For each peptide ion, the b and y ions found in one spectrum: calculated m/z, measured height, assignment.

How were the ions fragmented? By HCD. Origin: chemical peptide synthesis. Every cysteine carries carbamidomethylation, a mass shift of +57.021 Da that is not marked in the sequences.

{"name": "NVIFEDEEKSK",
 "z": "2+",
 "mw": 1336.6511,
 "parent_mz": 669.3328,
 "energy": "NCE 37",
 "mzs": [147.113, 214.119, 234.145, 327.203, 362.240, 491.282, 506.235, 562.777, 620.325, 735.352, 847.383, 864.395, 1011.463, 1124.547],
 "intensities": [80, 999, 140, 220, 240, 130, 60, 20, 130, 200, 50, 280, 579, 380],
 "ann": ["y1", "b2", "y2", "b3", "y3", "y4", "y8^2+", "y9^2+", "y5", "y6", "b7", "y7", "y8", "y9"]}

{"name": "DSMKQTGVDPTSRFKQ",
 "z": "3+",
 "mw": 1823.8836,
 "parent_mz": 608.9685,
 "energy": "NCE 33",
 "mzs": [147.076, 203.066, 275.171, 334.107, 346.158, 374.668, 383.714, 432.240, 462.202, 489.754, 567.799, 578.341, 590.260, 618.323, 665.373, 682.352, 691.308, 702.333, 746.399, 748.329, 766.421, 811.920, 839.914, 847.398, 863.473, 962.425, 978.500, 1077.569, 1134.590],
 "intensities": [380, 120, 40, 20, 10, 20, 30, 999, 50, 100, 20, 20, 130, 50, 220, 50, 70, 20, 80, 200, 310, 20, 60, 70, 749, 190, 160, 20, 20],
 "ann": ["y1", "b2", "y2", "b3", "b6^2+", "b7^2+", "y6^2+", "y7^2+", "b4", "y8^2+", "y10^2+", "y4", "b5", "y11^2+", "y5", "y12^2+", "b6", "b13^2+", "y13^2+", "b7", "y6", "y14^2+", "b15^2+", "b8", "y7", "b9", "y8", "y9", "y10"]}

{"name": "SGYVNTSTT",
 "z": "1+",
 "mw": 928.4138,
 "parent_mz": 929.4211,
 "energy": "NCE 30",
 "mzs": [120.066, 221.113, 308.124, 407.193, 409.193, 521.235, 523.236, 622.283, 709.315],
 "intensities": [10, 60, 999, 240, 30, 100, 80, 160, 30],
 "ann": ["y1", "y2", "b3", "b4", "y4", "b5", "y5", "b6", "b7"]}

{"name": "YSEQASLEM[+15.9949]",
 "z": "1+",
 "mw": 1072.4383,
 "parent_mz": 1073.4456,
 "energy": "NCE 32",
 "mzs": [166.053, 251.103, 295.096, 380.145, 408.180, 495.212, 508.204, 566.249, 579.241, 666.273, 694.308, 779.357, 908.400],
 "intensities": [905, 406, 999, 578, 437, 421, 718, 281, 640, 297, 109, 140, 62],
 "ann": ["y1", "b2", "y2", "b3", "y3", "y4", "b4", "y5", "b5", "b6", "y6", "b7", "b8"]}

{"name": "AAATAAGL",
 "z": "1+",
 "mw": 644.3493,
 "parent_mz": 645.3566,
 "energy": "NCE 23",
 "mzs": [260.160, 315.166, 331.198, 386.203, 432.245, 457.241, 503.282, 514.262],
 "intensities": [20, 120, 110, 440, 150, 999, 70, 390],
 "ann": ["y3", "b4", "y4", "b5", "y5", "b6", "y6", "b7"]}

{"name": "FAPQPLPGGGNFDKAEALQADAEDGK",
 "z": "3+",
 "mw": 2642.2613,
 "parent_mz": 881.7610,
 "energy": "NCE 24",
 "mzs": [147.113, 204.134, 219.113, 319.161, 444.224, 519.241, 634.268, 654.361, 730.847, 804.381, 849.418, 865.457, 946.448, 946.935, 995.461, 1017.485, 1052.003, 1063.021, 1098.540, 1100.529, 1146.527, 1163.061, 1213.085, 1217.564, 1220.574],
 "intensities": [12, 36, 36, 36, 96, 24, 36, 48, 12, 12, 12, 24, 60, 24, 541, 48, 48, 72, 48, 999, 36, 36, 96, 24, 24],
 "ann": ["y1", "y2", "b2", "y3", "b4", "y5", "y6", "b6", "y14^2+", "y15^2+", "b17^2+", "b9", "y9", "y19^2+", "y20^2+", "y10", "y21^2+", "b21^2+", "b22^2+", "y22^2+", "y11", "b23^2+", "y24^2+", "y12", "b24^2+"]}

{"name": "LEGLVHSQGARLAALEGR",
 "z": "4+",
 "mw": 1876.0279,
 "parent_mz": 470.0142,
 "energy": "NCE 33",
 "mzs": [175.119, 181.095, 232.140, 243.134, 300.155, 361.183, 381.219, 421.239, 455.916, 461.243, 474.267, 488.939, 507.296, 526.634, 545.304, 545.641, 568.313, 571.325, 588.655, 614.841, 616.341, 631.354, 683.371, 702.391, 729.425, 732.905, 789.447, 817.958],
 "intensities": [90, 10, 220, 130, 100, 20, 30, 30, 480, 30, 30, 150, 100, 40, 40, 370, 20, 190, 150, 989, 120, 20, 999, 20, 40, 310, 30, 20],
 "ann": ["y1", "y3^2+", "y2", "b2", "b3", "y3", "y11^3+", "b12^3+", "y13^3+", "b9^2+", "y4", "y14^3+", "y10^2+", "y15^3+", "y5", "y16^3+", "b17^3+", "y11^2+", "y17^3+", "y12^2+", "y6", "b12^2+", "y13^2+", "b14^2+", "y7", "y14^2+", "y15^2+", "y16^2+"]}

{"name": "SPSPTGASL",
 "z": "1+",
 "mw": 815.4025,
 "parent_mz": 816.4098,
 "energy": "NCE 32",
 "mzs": [185.092, 219.134, 272.124, 347.193, 369.177, 448.240, 470.225, 545.293, 598.283, 632.325, 685.315, 729.378],
 "intensities": [240, 110, 120, 30, 80, 70, 100, 999, 230, 130, 80, 90],
 "ann": ["b2", "y2", "b3", "y4", "b4", "y5", "b5", "y6", "b7", "y7", "b8", "y8"]}

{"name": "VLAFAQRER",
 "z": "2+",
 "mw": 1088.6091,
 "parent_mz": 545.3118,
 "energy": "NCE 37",
 "mzs": [175.119, 213.160, 284.197, 294.664, 304.162, 330.183, 403.717, 439.236, 460.263, 495.778, 588.321, 659.358, 786.462, 806.427, 877.464, 915.505, 990.548],
 "intensities": [579, 999, 263, 21, 95, 53, 189, 410, 21, 589, 63, 179, 95, 158, 379, 116, 74],
 "ann": ["y1", "b2", "b3", "y4^2+", "y2", "y5^2+", "y6^2+", "y7^2+", "y3", "y8^2+", "y4", "y5", "b7", "y6", "y7", "b8", "y8"]}

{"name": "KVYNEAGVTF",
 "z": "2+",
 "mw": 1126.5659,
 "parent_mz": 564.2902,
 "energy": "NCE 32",
 "mzs": [166.086, 228.171, 267.134, 317.663, 353.182, 381.693, 391.234, 481.751, 505.277, 705.357, 762.378, 861.446, 962.494],
 "intensities": [899, 20, 999, 30, 20, 30, 40, 110, 20, 130, 549, 629, 170],
 "ann": ["y1", "b2", "y2", "b5^2+", "b6^2+", "b7^2+", "b3", "b9^2+", "b4", "b6", "b7", "b8", "b9"]}